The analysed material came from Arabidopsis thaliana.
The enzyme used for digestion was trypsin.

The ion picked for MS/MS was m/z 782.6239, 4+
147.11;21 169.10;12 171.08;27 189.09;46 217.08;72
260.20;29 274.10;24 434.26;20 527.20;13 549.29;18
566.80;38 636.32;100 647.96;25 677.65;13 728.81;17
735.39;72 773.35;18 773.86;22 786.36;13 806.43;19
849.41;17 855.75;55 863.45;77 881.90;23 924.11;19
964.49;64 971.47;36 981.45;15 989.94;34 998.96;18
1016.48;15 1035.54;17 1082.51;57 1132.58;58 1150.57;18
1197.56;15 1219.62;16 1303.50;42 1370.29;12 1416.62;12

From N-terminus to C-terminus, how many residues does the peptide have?
Residues: 31.

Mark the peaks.
mz,ion
147.11,y1
169.10,internal PA
189.09,a2
217.08,b2
260.20,y2
274.10,b3
434.26,y4
549.29,y5
566.80,y12^2
636.32,y6
735.39,y7
806.43,y8
855.75,y25^3
863.45,y9
964.49,y10
989.94,b19-NH3^2
1035.54,y11
1082.51,b21^2
1132.58,y12
1219.62,y13

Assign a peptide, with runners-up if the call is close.
* TDGSTTPAYAHGQHHSIFSPATGAVSDSSLK (confidence 0.99)

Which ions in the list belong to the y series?
y1, y2, y4, y5, y6, y7, y8, y9, y10, y11, y12, y13 and y25.

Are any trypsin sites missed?
Missed sites: 0.